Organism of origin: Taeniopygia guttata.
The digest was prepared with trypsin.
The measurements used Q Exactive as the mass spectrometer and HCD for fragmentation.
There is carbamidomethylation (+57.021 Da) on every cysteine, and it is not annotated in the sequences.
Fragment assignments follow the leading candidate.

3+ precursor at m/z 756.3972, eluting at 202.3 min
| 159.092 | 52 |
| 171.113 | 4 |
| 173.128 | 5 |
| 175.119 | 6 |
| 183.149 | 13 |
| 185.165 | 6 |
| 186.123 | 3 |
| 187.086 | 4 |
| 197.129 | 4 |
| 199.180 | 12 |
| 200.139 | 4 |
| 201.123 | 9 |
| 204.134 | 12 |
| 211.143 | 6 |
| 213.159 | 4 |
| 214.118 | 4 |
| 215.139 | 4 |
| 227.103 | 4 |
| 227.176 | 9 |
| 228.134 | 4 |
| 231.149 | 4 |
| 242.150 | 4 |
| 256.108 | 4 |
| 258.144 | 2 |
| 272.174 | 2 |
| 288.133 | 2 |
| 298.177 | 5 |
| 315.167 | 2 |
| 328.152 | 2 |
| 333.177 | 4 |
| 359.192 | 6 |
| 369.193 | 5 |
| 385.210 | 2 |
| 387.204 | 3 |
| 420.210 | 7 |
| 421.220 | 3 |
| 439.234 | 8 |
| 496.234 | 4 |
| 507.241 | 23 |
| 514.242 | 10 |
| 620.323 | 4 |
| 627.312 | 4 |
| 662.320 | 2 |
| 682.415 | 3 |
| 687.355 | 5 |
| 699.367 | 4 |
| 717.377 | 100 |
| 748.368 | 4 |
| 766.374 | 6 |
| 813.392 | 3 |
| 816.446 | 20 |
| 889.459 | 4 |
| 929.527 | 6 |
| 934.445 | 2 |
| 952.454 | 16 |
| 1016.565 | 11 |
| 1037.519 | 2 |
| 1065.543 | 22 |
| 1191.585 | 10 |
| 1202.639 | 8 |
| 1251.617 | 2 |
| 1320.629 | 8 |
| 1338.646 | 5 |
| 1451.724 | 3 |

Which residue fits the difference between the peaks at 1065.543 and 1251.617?
The difference is 186.074, which corresponds to tryptophan (W), residue mass 186.079.

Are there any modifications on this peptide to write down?
Nope.

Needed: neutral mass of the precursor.
In daltons, 2266.170, from (m/z − 1.00728) × 3.

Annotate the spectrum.
204.134 y2; 333.177 y3; 420.210 y4; 507.241 y5; 620.323 y6; 717.377 y7; 359.192 y7^2+; 816.446 y8; 929.527 y9; 1016.565 y10; 1202.639 y11; 439.234 b3; 766.374 b6; 952.454 b7; 1065.543 b8; 1251.617 b9; 1338.646 b10; 1451.724 b11; 186.123 y2-H2O; 315.167 y3-H2O; 699.367 y7-H2O; 421.220 b3-H2O; 748.368 b6-H2O; 934.445 b7-H2O; 1320.629 b10-H2O; 173.128 SL-CO internal; 183.149 PI-CO internal; 185.165 LV-CO internal; 197.129 VP internal; 201.123 SL internal; 211.143 PI internal; 213.159 LV internal; 227.103 PE internal; 288.133 TW internal; 298.177 PIS internal; 328.152 PET internal; 369.193 IWS-H2O internal; 385.210 PISS internal; 387.204 IWS internal; 627.312 PETWI internal; 813.392 PETWIW internal; 159.092 immonium W

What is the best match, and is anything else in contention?
KYFPETWIWSLVPISSEGK
Estimated confidence: confident, 99%